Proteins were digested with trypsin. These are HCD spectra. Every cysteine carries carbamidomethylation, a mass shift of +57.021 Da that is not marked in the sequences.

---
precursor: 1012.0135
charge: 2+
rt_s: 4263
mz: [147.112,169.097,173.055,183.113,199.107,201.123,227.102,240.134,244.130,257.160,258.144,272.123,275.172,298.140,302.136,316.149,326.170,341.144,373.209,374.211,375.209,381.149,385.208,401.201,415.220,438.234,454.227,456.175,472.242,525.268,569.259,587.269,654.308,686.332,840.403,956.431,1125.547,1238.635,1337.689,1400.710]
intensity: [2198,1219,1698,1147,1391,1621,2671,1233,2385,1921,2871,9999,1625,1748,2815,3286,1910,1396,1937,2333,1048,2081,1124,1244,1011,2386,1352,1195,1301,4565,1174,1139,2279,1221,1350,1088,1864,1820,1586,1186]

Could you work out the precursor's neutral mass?
By the relation M = (m/z − 1.00728) × 2, M is 2022.012 Da.

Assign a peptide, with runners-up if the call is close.
DGVLSDVVLGLDSVESYQK
How sure: very strong, 99%

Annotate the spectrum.
y1+ (147.112), b2+ (173.055), internal-LS-H2O (183.113), internal-LS (201.123), a3+ (244.130), y2-H2O+ (257.160), y2-NH3+ (258.144), b3+ (272.123), y2+ (275.172), internal-LSD-H2O (298.140), internal-SDV (302.136), internal-LSD (316.149), b4+ (385.208), internal-SDVV (401.201), internal-VLSD (415.220), y3+ (438.234), b5-H2O+ (454.227), b5+ (472.242), y4+ (525.268), b6-H2O+ (569.259), b6+ (587.269), y5+ (654.308), b7+ (686.332), y7+ (840.403), y10+ (1125.547), y11+ (1238.635), y12+ (1337.689)

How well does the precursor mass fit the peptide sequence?
theoretical_mz=1012.0151; error=-1.6 ppm.